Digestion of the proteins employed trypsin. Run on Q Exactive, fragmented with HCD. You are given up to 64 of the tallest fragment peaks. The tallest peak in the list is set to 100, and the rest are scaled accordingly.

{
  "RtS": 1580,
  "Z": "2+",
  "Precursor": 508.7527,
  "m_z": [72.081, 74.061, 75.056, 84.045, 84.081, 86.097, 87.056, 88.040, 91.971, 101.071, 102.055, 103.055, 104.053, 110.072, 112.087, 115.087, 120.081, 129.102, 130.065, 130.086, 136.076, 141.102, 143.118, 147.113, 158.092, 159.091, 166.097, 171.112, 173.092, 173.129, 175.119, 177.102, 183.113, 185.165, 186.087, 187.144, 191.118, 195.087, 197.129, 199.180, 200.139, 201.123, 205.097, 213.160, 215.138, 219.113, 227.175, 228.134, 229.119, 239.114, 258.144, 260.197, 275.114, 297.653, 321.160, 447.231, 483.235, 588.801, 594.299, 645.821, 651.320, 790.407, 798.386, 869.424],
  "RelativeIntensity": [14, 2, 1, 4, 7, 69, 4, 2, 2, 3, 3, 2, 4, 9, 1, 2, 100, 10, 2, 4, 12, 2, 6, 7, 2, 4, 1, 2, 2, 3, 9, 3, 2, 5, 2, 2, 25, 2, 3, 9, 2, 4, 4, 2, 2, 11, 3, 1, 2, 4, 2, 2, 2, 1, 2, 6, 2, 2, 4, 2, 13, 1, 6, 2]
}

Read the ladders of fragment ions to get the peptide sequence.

The precursor appears at m/z 508.7527 with charge 2+; its neutral mass is 1015.491 Da.

y ladder (C-terminus first), start = water + proton (19.018):
y1 175.119: +156.101 = R
y ion 447.231: +272.112 = a gap (residues unknown)
y ion 594.299: +147.068 = F
y ion 651.320: +57.021 = G
y ion 798.386: +147.066 = F
y ion 869.424: +71.038 = A
Final y -> MH+: 147.07 = F

That gives FAFGF[272.112]R; these steps do not settle the rest.

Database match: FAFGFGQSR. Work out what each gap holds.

The gap of 272.112 is GQS, calculated 272.112.
Calculated mass 1015.488 Da; observed 1015.491 Da.

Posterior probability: 99%
Fragment ions: 175.119 is y1+ +R | 447.231 is y4+ +GQS | 594.299 is y5+ +F | 297.653 is y5++ | 651.320 is y6+ +G | 798.386 is y7+ +F | 869.424 is y8+ +A | 219.113 is b2+ +FA | 158.092 is y1-NH3+ | 191.118 is a2+ | 177.102 is internal FG-CO | 186.087 is internal GQ | 205.097 is internal FG | 84.045 is imm Q-NH3 | 101.071 is imm Q | 112.087 is imm R-NH3 | 120.081 is imm F